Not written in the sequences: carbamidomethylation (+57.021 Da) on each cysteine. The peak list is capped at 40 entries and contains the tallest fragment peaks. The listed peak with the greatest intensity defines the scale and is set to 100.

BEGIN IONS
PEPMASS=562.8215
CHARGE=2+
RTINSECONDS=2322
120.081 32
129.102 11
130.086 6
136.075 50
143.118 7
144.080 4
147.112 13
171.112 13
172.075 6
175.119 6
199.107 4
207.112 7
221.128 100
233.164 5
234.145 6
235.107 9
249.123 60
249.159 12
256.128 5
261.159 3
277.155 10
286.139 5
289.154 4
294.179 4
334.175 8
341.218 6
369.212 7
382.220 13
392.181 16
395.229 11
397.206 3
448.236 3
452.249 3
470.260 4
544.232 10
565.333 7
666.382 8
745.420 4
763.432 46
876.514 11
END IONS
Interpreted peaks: 120.081 imm F | 129.102 y(1)-18 | 130.086 y(1)-17 | 143.118 int GI-28 | 147.112 y(1) | 171.112 int GI | 199.107 int PT | 221.128 a(2) | 233.164 int FL-28 | 249.123 b(2) | 256.128 int PTG | 261.159 int FL | 277.155 y(2)-17 | 294.179 y(2) | 369.212 int LPTG | 382.220 y(7)^2 | 395.229 y(3) | 470.260 int PTGIT | 565.333 y(5) | 666.382 y(6) | 745.420 y(7)-18 | 763.432 y(7) | 876.514 y(8)
Hits:
- TFLPTGITFK	99%
Formula: C55H85N11O14; Theoretical neutral mass: 1123.6277 Da; Explained intensity: 71%; Backbone bonds with an ion: 7 of 9; Source protein: Junctional adhesion molecule A (F11R, Q9Y624); Location: 88-97; Protein's organism: Homo sapiens

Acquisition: Organism(s): Homo sapiens. Fragmentation: HCD.